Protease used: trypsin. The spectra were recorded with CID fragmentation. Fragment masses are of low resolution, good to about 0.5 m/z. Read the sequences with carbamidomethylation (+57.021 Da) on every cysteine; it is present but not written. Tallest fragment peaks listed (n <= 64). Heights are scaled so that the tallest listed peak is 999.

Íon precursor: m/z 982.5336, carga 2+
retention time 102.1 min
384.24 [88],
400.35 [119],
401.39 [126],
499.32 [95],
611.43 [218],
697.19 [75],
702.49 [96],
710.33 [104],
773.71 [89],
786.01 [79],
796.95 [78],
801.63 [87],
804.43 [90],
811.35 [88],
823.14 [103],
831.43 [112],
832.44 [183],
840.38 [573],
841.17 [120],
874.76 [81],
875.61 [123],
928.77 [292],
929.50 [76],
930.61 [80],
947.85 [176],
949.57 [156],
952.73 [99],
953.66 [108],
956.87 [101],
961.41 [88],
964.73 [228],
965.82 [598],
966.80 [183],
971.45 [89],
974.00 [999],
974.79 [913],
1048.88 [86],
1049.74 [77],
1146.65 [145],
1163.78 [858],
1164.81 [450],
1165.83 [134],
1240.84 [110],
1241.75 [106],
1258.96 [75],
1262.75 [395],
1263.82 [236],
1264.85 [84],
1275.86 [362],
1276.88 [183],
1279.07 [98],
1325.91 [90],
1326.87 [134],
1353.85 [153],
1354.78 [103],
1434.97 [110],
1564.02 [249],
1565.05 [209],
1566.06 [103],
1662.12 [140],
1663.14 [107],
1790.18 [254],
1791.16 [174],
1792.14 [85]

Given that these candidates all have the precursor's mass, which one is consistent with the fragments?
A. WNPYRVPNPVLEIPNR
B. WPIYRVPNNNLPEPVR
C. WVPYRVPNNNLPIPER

C: WVPYRVPNNNLPIPER. Ion matches (b and y): 5 for A, 5 for B and 14 for C.

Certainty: secure, 99%
Fragment assignments:
y3 401.39
y5 611.43
y8 952.73
y10 1163.78
y11 1262.75
y12²⁺ 710.33
y14²⁺ 840.38
b5 702.49
b6 801.63
b10 1240.84
b11 1353.85
b13 1564.02
b15 1790.18
y3-NH3 384.24
precursor-H2O²⁺ 974.00
y10+i 1164.81
b10+i 1241.75
y11+i 1263.82
b11+i 1354.78
b13+i 1565.05
b15+i 1791.16